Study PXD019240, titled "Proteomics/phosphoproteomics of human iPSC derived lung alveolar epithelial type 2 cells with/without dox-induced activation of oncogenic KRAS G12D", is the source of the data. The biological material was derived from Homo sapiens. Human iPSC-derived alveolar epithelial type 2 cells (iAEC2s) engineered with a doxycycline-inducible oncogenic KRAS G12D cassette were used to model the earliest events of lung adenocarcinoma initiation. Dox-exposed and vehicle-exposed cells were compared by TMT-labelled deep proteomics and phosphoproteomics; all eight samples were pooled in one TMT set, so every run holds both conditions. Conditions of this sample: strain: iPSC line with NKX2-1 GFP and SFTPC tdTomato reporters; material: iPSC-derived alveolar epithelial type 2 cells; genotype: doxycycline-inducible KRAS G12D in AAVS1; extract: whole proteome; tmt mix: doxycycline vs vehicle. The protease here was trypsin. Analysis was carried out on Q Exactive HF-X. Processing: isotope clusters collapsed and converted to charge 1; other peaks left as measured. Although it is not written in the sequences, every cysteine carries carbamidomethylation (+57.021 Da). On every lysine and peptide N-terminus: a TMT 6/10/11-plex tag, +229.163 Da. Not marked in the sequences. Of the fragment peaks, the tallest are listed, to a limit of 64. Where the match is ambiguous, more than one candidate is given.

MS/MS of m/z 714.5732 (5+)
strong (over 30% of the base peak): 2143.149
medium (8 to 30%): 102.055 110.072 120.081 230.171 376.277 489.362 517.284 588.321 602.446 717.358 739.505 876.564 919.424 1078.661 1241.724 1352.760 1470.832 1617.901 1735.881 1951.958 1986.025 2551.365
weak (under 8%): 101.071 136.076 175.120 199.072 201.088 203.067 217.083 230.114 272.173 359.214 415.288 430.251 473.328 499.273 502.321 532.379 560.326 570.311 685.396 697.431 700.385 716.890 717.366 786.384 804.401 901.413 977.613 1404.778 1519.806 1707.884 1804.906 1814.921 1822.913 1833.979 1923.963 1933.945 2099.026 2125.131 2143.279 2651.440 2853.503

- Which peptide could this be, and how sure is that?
  EASAESDVGKSSESEFTQYTTHHILK, probability 0.99

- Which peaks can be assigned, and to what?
  imm(Q) = 101.071; imm(E) = 102.055; imm(H) = 110.072; imm(F) = 120.081; imm(Y) = 136.076; int(ES-H2O) = 199.072; int(AE) = 201.088; int(SD) = 203.067; int(ES) = 217.083; int(TQ) = 230.114; whole tag = 230.171; b1 = 359.214; y1 = 376.277; int(GK) = 415.288; b2 = 430.251; y2 = 489.362; b3-H2O = 499.273; int(GKS) = 502.321; b3 = 517.284; a4 = 560.326; b4-H2O = 570.311; b4 = 588.321; y3 = 602.446; y9++ = 685.396; b10++ = 716.890; b5 = 717.358; y4 = 739.505; b6-H2O = 786.384; b6 = 804.401; y5 = 876.564; b7-H2O = 901.413; b7 = 919.424; y6 = 977.613; y7 = 1078.661; y8 = 1241.724; y9-NH3 = 1352.760; y10 = 1470.832; b11 = 1519.806; y11 = 1617.901; a13 = 1707.884; b13 = 1735.881; b14-H2O = 1804.906; b14 = 1822.913; y13 = 1833.979; a15 = 1923.963; b15-H2O = 1933.945; b15 = 1951.958; b16 = 2099.026; y18 = 2551.365

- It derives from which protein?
  Protein ITPRID2 (ITPRID2, P28290), residues 639 to 664.

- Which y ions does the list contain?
  y1, y2, y3, y4, y5, y6, y7, y8, y9, y10, y11, y13 and y18.

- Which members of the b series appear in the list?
  b1, b2, b3, b4, b5, b6, b7, b10, b11, b13, b14, b15 and b16.

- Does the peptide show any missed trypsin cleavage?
  Missed after K10; count 1.